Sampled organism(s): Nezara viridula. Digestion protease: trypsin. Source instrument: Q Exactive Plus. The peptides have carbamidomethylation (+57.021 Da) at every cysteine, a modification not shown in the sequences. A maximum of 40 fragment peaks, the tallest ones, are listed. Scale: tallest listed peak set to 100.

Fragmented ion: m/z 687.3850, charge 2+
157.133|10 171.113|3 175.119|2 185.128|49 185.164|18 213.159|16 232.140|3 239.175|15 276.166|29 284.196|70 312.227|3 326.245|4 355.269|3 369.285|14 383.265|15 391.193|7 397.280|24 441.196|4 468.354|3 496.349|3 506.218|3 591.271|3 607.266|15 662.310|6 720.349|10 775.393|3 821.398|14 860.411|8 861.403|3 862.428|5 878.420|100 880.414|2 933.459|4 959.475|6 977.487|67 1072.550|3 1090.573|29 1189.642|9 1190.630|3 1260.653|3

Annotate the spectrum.
175.119 (y1 +R); 276.166 (y2 +T); 391.193 (y3 +D); 506.218 (y4 +D); 607.266 (y5 +T); 720.349 (y6 +I); 821.398 (y7 +T); 878.420 (y8 +G); 977.487 (y9 +V); 1090.573 (y10 +I); 1189.642 (y11 +V); 185.128 (b2 +IA); 284.196 (b3 +V); 397.280 (b4 +I); 496.349 (b5 +V); 860.411 (y8-H2O); 959.475 (y9-H2O); 157.133 (a2); 369.285 (a4); 468.354 (a5); 171.113 (int AV); 185.164 (int VI-CO); 213.159 (int VI); 312.227 (int VIV); 383.265 (int AVIV)

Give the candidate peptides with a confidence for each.
IAVIVGTITDDTR
Probability correct: 0.99

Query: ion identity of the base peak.
m/z 878.420: y8, the last 8 residues (GTITDDTR), charge 1+.